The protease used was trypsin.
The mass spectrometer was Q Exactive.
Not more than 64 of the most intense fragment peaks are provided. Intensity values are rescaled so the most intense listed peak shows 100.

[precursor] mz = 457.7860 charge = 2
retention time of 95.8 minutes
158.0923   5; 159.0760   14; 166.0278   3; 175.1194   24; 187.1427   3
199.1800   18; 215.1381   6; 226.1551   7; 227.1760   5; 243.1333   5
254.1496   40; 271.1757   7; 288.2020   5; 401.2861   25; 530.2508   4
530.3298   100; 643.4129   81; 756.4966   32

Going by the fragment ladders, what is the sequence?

Since the precursor at m/z 457.7860 has charge 2+, its neutral mass is 913.557 Da.

We read the y series from the C-terminus, starting from water plus a proton (19.018):
y1 175.1194: +156.1016 = R
y2 288.2020: +113.0826 = L/I
y3 401.2861: +113.0841 = L/I
y4 530.3298: +129.0437 = E
y5 643.4129: +113.0831 = L/I
y6 756.4966: +113.0837 = L/I
From the last y ion to the whole peptide (MH+): 158.07 = possibly A + S, or G + T

These singly charged ions give only part of the sequence: [158.07 Da]LLELLR. Any L could be I.

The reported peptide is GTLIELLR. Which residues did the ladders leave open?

GT weighs 158.069, for the gap of 158.07.
The whole peptide comes to 913.560 Da, against 913.557 measured.

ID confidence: near certain
Peak labels:
* 175.1194 = y1
* 288.2020 = y2
* 401.2861 = y3
* 530.3298 = y4
* 643.4129 = y5
* 756.4966 = y6
* 159.0760 = b2
* 158.0923 = y1-NH3
* 271.1757 = y2-NH3
* 254.1496 = b3-H2O
* 187.1427 = int. TL-CO
* 199.1800 = int. LI-CO
* 215.1381 = int. TL
* 227.1760 = int. LI
* 243.1333 = int. IE